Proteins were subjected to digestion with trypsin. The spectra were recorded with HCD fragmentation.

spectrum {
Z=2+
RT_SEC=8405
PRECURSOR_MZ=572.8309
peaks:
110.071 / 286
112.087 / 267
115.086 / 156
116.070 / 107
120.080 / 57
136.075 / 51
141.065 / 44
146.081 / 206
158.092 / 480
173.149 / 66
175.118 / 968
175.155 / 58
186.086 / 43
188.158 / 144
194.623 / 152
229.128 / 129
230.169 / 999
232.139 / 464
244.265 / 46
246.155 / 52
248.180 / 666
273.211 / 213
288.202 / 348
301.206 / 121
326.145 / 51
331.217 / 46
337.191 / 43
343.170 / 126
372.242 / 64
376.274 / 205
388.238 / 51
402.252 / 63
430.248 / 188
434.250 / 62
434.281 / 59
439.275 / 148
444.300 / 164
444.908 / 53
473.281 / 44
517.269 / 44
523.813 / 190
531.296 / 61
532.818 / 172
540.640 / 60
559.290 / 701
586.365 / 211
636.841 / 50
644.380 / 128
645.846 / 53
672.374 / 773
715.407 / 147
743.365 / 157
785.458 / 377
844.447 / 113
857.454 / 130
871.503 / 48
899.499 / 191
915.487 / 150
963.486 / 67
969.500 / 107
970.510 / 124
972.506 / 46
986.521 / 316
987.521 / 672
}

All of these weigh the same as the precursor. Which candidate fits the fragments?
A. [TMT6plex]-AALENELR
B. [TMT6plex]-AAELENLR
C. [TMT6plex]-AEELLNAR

[TMT6plex]-AEELLNAR, candidate C.

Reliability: 99%
Ions assigned: 175.118 is y1 +R, 246.155 is y2 +A, 473.281 is y4 +LN, 586.365 is y5 +L, 715.407 is y6 +E, 844.447 is y7 +E, 301.206 is b1 +[TMT6plex]-A, 430.248 is b2 +E, 559.290 is b3 +E, 672.374 is b4 +L, 785.458 is b5 +L, 899.499 is b6 +N, 158.092 is y1-NH3, 229.128 is y2-NH3, 343.170 is y3-NH3, 273.211 is a1, 402.252 is a2, 531.296 is a3, 644.380 is a4, 871.503 is a6, 112.087 is immonium R-NH3, 230.169 is intact tag